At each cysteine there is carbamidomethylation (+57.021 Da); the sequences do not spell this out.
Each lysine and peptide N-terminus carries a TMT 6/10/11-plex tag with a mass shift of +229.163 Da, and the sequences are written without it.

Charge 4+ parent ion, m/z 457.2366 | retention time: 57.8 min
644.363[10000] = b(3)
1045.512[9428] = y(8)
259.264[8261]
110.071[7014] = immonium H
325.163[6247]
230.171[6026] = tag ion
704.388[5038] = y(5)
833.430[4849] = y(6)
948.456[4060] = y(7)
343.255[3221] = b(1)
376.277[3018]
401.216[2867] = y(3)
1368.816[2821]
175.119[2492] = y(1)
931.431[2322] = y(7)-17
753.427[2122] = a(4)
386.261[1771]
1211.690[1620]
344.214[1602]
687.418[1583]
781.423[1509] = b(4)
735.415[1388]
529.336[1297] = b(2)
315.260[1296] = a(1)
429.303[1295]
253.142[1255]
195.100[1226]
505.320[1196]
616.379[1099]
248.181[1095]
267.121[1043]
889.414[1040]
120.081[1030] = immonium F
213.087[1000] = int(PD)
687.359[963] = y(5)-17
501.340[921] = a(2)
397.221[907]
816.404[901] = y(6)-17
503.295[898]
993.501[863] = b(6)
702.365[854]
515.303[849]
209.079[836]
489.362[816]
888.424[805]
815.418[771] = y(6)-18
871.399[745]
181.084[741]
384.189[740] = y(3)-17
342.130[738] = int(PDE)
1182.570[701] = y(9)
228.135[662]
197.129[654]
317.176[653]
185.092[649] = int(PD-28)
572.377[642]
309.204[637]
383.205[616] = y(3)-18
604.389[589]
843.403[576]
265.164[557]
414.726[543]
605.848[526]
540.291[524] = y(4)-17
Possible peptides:
1. LWDHPDEFRPER [99%]
Mods: only the fixed ones; Calculated monoisotopic mass: 1824.9110 Da; Mass error: +3.4 ppm; Explained intensity: 59%; Cleavages seen: 9 of 11; Protein match: Fatty-acid peroxygenase (cypC, O31440); Position in protein: 327-338; Organism: Bacillus subtilis; Residues whose order the peaks leave open: F8-R9, P10-E11

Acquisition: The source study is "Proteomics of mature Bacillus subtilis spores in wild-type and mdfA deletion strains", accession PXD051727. The origin of the sample is Bacillus subtilis PY79. The digestion used trypsin. Run on Orbitrap Fusion.